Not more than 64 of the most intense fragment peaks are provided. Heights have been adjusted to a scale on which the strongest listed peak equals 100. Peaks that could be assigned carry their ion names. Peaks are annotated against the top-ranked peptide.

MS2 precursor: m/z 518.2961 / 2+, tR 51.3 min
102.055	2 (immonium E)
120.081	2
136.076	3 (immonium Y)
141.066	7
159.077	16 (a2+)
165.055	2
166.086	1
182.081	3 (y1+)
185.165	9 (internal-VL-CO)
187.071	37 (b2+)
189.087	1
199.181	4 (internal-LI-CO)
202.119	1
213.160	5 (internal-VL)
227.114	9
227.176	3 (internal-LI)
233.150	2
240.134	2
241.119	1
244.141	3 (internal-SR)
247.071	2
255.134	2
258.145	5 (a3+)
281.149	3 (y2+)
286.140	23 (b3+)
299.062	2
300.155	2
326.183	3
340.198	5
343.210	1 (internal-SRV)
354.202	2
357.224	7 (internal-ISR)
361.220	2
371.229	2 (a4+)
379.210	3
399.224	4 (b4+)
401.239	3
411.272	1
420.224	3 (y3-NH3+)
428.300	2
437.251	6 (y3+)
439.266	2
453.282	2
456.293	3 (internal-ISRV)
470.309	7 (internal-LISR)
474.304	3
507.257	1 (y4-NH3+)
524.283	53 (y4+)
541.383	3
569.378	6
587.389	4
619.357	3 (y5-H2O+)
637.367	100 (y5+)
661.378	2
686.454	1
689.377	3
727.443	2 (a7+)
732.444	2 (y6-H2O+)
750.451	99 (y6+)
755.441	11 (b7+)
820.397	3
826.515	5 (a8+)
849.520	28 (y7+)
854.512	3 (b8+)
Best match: GEVLISRVY (near certain)
Elemental formula: C47H78N12O14; Calculated monoisotopic mass: 1034.5760 Da; Precursor error: +1.5 ppm; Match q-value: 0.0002; From protein: AP-2 complex subunit mu (AP2M1, Q96CW1); Protein positions: 12-20; Stretches of unproven order: G1-E2

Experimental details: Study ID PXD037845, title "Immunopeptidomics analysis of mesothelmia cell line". Taxon: Homo sapiens. Which protease was used? None; the peptides were measured undigested. What were the spectra measured on? Orbitrap Fusion.